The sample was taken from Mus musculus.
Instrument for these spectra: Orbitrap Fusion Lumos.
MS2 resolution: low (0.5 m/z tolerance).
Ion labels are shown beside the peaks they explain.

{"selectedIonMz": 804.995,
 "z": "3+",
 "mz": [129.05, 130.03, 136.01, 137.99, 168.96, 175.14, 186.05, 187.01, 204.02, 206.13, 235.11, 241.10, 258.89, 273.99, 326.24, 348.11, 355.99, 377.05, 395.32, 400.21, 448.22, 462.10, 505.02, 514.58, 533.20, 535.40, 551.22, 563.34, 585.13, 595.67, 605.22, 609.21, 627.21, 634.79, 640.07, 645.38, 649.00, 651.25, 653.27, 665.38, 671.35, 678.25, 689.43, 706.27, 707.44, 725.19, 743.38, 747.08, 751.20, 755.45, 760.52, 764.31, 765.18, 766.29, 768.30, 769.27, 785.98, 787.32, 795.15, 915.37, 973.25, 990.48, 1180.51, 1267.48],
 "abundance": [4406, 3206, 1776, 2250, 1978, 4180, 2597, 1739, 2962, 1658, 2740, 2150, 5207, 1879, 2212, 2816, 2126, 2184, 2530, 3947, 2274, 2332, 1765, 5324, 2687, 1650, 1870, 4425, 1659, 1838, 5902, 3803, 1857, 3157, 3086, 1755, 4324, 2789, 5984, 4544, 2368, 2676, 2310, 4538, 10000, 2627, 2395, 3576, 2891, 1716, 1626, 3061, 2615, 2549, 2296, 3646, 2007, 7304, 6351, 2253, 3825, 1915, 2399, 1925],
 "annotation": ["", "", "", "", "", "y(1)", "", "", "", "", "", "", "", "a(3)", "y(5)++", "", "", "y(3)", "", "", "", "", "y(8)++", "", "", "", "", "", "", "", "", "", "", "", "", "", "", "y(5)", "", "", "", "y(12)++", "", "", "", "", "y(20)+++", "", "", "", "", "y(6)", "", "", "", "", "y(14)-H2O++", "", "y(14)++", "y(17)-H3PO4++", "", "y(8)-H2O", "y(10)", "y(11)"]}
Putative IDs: {"EGDSPTAS[Phospho]PHSSATEDLHHSDR": "possible, 50%", "EGDS[Phospho]PTASPHSSATEDLHHSDR": "unlikely, 35%", "EGDSPT[Phospho]ASPHSSATEDLHHSDR": "unlikely, 5%"}
Positional isomers that this scan does not fully resolve.
Observed mass: 2411.963 Da